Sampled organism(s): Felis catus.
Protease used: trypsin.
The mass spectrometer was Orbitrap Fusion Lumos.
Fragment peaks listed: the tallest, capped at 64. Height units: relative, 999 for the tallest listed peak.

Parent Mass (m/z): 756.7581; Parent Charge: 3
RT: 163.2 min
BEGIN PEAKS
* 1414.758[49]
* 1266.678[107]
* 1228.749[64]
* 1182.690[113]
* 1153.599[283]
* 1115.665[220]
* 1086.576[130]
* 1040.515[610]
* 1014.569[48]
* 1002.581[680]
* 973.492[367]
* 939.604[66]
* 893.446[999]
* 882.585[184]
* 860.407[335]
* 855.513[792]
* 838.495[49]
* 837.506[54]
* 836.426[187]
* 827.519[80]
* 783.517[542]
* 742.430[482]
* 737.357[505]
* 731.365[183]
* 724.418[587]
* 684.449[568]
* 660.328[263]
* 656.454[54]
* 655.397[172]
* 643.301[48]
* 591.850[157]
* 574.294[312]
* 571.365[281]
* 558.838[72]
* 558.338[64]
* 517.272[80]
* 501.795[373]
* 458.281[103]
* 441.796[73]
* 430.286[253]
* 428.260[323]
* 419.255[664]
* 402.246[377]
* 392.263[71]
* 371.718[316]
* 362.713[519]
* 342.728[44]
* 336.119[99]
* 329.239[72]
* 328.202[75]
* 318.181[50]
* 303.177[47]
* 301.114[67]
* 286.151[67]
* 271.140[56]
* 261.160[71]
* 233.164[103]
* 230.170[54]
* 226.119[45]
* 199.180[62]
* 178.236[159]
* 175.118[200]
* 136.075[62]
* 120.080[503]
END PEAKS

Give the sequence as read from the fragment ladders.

A precursor at m/z 756.7581 with charge 3+ means a neutral mass of 2267.252 Da.

Reading the y ions from the C-terminus, with water plus a proton (19.018) as the start:
y1 175.118: +156.100 = R
y2 303.177: +128.059 = Q
y3 402.246: +99.069 = V
y4 517.272: +115.026 = D
y5 574.294: +57.022 = G
y6 737.357: +163.063 = Y
y7 836.426: +99.069 = V
y8 893.446: +57.020 = G
y9 1040.515: +147.069 = F
y10 1153.599: +113.084 = L/I
y11 1266.678: +113.079 = L/I
MH+ minus the last y ion: 1001.58 = a stretch of undetermined residues

Stepping through the b ions from the N-terminus, beginning from a proton (1.007):
b1 329.239: +328.232 = V with the terminal +229.16
b2 430.286: +101.047 = T
b4 655.397: +225.111 = possibly P + Q
b5 742.430: +87.033 = S
b6 855.513: +113.083 = L/I
b7 1002.581: +147.068 = F
b8 1115.665: +113.084 = L/I
b9 1228.749: +113.084 = L/I

Combined: (tmt)-VT{225.111}SLFLLFGVYGDVQR. These steps give only the mass of each gap. Any L could be I.

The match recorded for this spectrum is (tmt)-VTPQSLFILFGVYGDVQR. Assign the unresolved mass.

225.111 = PQ (calculated 225.111)
The whole peptide comes to 2267.252 Da, against 2267.252 measured.

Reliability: very strong, 99%
Matched peaks:
120.080	immonium F
136.075	immonium Y
175.118	y1
226.119	int(PQ)
230.170	intact tag
233.164	int(LF-CO)
261.160	int(LF)
286.151	y2-NH3
303.177	y2
318.181	int(LFG)
329.239	b1
336.119	int(YGD)
402.246	y3
430.286	b2
517.272	y4
574.294	y5
655.397	b4
724.418	b5-H2O
737.357	y6
742.430	b5
827.519	a6
836.426	y7
837.506	b6-H2O
855.513	b6
893.446	y8
1002.581	b7
1040.515	y9
1115.665	b8
1153.599	y10
1228.749	b9
1266.678	y11